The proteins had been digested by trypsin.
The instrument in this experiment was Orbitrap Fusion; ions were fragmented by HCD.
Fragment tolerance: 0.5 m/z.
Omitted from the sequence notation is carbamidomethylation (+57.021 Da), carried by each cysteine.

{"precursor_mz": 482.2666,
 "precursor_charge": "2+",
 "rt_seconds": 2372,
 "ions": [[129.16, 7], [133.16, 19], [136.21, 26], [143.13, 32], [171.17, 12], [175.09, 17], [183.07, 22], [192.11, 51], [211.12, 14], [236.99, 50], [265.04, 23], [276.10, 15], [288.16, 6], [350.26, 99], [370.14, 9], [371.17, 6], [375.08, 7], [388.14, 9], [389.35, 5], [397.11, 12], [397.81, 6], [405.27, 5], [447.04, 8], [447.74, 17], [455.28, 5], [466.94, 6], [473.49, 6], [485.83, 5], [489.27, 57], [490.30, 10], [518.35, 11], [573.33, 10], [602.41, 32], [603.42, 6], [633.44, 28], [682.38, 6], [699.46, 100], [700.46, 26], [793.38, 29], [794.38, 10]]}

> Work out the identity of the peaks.
y1+ +R 175.09 | y2+ +L 288.16 | y3+ +S 375.08 | y4+ +N 489.27 | y5+ +L 602.41 | y6+ +P 699.46 | y6++ 350.26 | b2+ +YT 265.04 | y6-NH3+ 682.38 | a2+ 236.99 | prec-H2O++ 473.49 | y4+ 13C 490.30 | y5+ 13C 603.42 | y6+ 13C 700.46

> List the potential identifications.
YTPLNSLR, probability 99%

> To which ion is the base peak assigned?
The peak at m/z 699.46 comes from y6+, that is, the last 6 residues (PLNSLR), charge 1+.

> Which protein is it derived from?
2-oxoglutarate dehydrogenase E1 component (sucA, Q8KTE5), residues 691 to 698 (not unique: other genes encoding it, 2).

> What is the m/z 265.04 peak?
m/z 265.04: b2+, the first 2 residues (YT), charge 1+.